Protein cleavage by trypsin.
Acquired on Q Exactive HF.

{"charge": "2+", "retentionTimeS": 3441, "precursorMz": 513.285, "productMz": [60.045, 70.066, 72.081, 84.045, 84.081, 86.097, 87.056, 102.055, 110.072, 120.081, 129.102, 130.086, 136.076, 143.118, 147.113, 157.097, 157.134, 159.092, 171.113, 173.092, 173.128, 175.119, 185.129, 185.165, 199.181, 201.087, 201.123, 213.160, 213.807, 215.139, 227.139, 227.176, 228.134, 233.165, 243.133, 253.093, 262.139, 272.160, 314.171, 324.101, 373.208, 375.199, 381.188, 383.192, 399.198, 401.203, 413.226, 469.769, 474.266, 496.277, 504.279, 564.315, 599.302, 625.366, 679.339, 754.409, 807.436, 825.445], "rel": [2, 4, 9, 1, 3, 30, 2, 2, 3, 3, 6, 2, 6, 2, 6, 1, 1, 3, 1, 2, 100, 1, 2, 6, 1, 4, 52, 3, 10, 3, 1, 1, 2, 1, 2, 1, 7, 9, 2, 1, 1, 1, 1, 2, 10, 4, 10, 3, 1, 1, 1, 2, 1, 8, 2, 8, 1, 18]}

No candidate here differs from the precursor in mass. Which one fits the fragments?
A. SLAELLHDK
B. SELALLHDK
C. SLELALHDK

SLAELLHDK, labeled A. Tally of matched b and y ions: 11 for A, 6 for B and 7 for C.

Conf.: 99%
Ions assigned:
a1	60.045
E-H2O immonium	84.045
K-NH3 immonium	84.081
L/I immonium	86.097
E immonium	102.055
H immonium	110.072
y1-H2O	129.102
y1-NH3	130.086
y1	147.113
int LA-CO	157.134
int AE-CO	173.092
a2	173.128
int LA	185.129
int LL-CO	199.181
int AE	201.087
b2	201.123
int EL-CO	215.139
int LL	227.176
int EL	243.133
int HD	253.093
y2	262.139
b3	272.160
int LAE	314.171
a4	373.208
y3-H2O	381.188
b4-H2O	383.192
y3	399.198
b4	401.203
y7(2+)	413.226
y8(2+)	469.769
b5-H2O	496.277
precursor-H2O(2+)	504.279
y5	625.366
y6	754.409
y7-H2O	807.436
y7	825.445